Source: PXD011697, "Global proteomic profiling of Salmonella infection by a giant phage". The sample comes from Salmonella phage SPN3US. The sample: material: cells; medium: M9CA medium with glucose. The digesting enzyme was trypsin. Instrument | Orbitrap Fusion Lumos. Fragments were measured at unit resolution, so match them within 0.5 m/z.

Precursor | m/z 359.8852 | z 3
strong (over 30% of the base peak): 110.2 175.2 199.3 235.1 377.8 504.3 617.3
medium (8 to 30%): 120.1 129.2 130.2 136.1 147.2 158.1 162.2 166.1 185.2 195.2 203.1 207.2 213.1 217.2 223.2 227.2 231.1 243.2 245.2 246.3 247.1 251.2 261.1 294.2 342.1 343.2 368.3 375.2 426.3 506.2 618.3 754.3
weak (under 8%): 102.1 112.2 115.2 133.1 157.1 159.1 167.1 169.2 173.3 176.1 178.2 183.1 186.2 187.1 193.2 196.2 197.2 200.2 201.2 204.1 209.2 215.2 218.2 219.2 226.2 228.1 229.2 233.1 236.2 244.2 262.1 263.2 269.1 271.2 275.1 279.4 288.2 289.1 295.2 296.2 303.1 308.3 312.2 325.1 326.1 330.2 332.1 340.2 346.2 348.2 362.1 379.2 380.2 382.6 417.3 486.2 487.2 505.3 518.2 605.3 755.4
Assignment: LLPHIEISR [secure]
Modified residues: none
Cleavages seen: 6 of 8
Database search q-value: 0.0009
Stretches of unproven order: I7-S8
Explained peaks:
377.8	y6 2+
617.3	y5
199.3	a2
504.3	y4
110.2	imm. H
175.2	y1
426.3	y7 2+
754.3	y6
375.2	y3
618.3	y5 isotope
231.1	b4 2+
227.2	b2
158.1	y1-NH3
505.3	y4 isotope
755.4	y6 isotope
296.2	a3